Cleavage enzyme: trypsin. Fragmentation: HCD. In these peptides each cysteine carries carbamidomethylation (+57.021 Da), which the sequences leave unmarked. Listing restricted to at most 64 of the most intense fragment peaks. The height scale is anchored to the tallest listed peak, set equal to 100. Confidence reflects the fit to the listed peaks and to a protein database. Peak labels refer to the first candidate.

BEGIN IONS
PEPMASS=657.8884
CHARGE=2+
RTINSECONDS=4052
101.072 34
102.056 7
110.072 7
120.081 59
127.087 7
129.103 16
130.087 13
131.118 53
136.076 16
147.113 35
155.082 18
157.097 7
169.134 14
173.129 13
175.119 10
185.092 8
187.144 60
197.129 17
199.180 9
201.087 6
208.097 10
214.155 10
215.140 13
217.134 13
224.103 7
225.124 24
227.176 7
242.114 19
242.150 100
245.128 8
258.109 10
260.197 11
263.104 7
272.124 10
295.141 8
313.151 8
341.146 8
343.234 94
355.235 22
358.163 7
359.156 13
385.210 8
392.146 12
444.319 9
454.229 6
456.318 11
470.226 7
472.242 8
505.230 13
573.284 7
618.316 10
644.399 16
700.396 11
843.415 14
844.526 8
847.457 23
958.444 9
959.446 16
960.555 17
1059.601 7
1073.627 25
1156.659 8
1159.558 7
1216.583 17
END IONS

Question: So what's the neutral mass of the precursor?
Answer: Subtract 1.00728 from the m/z and multiply the result by 2: 1313.762 Da.

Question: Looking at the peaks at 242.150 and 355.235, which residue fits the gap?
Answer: The gap amounts to 113.085; the matching residue is leucine or isoleucine (L/I) at residue mass 113.084.

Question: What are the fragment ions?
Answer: y1 +K 147.11, y3 +PV 343.23, y4 +I 456.32, y7 +FDE 847.46, y9 +LL 1073.63, b2 +LQ 242.15, b3 +L 355.24, y1-18 129.10, y1-17 130.09, b2-17 225.12, a2 214.16, int PV-28 169.13, int PV 197.13, int LL-28 199.18, int LL 227.18, int FD 263.10, int DEI 358.16, int FDE 392.15, int LFDE 505.23, Imm-Q 101.07, Imm-E 102.06, Imm-F 120.08

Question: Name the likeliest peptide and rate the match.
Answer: LQLLFDEIPVK
Confidence: 0.99
Could also be: n/a
Further peaks fit a co-eluting peptide: TIQETPFPSQSIAEALIK, charge 3, m/z 658.36; its peaks: b2 215.14, y2 260.20, y4 444.32, b4 472.24, y6 644.40, y10 1059.60, y11 1156.66, b11 1216.58